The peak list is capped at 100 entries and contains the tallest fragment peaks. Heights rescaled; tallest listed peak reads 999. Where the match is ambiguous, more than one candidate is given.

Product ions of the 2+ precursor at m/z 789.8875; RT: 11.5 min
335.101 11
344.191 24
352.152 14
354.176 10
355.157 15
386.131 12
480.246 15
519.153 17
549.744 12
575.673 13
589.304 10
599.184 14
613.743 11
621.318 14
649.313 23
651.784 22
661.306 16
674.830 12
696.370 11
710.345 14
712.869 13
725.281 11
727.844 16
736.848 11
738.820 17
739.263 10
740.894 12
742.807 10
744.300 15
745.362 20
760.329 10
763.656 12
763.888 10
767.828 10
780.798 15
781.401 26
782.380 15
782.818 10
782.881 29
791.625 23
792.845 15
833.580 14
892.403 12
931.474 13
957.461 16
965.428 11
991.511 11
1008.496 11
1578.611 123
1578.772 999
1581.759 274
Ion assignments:
* 344.191 = y_6^2
* 649.313 = b_5
* 892.403 = b_7
* 1578.772 = prec
Best hit: KEEYVQDDVALNR
P(correct): 0.60
Neutral mass: 1577.760 Da

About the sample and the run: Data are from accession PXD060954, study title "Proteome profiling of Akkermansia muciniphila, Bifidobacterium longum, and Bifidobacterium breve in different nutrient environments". Sample: Akkermansia muciniphila ATCC BAA-835. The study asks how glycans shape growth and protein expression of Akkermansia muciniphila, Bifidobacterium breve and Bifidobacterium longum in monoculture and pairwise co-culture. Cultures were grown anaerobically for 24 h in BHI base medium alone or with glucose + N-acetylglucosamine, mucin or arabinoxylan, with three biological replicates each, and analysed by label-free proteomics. Cell pellets lysed in 8 M urea, reduced, FASP alkylation and trypsin digestion, C18 ZipTip desalting; nanoElute C18 (25 cm Aurora) separation on a timsTOF Pro in positive DDA-PASEF mode; spectral counting (NSAF) quantification. Sample details: strain: ATCC BAA-835; treatment: monoculture; medium: BHI base medium; material: cell pellet; time: 24 h. Digestion protease: trypsin. Measured on timsTOF Pro.